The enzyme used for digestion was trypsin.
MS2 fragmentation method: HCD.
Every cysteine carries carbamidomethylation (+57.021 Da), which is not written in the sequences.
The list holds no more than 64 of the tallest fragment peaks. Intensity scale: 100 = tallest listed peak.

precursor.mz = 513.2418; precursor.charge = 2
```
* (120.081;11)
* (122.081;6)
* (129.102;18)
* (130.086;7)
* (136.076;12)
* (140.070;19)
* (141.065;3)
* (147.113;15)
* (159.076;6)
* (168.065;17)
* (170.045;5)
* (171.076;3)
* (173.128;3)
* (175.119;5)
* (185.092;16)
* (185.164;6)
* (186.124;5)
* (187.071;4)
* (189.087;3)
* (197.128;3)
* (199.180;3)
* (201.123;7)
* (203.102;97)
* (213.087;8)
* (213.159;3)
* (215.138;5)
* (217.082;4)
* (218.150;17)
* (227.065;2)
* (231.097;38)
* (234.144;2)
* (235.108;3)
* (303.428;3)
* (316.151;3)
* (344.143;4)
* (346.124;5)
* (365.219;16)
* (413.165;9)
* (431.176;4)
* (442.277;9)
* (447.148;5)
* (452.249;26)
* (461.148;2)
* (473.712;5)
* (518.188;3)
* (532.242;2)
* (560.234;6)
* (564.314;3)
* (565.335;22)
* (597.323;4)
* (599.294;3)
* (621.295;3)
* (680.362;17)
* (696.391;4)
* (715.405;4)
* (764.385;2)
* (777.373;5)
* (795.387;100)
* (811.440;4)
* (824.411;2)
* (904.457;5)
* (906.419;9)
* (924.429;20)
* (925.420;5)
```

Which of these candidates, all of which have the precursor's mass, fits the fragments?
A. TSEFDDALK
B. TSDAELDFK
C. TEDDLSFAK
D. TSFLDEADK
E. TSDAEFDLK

C, peptide TEDDLSFAK. Counting the matched b and y ions gives 3 for A, 3 for B, 11 for C, 3 for D and 3 for E.

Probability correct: 99%
Annotation:
* 120.08 = immonium F
* 129.10 = y1-H2O
* 130.09 = y1-NH3
* 147.11 = y1
* 201.12 = y2-NH3
* 203.10 = a2
* 213.09 = b2-H2O
* 218.15 = y2
* 231.10 = b2
* 235.11 = SF internal
* 316.15 = DLS internal
* 344.14 = DDL internal
* 346.12 = b3
* 365.22 = y3
* 431.18 = DDLS internal
* 452.25 = y4
* 461.15 = b4
* 565.34 = y5
* 680.36 = y6
* 777.37 = y7-H2O
* 795.39 = y7
* 906.42 = y8-H2O
* 924.43 = y8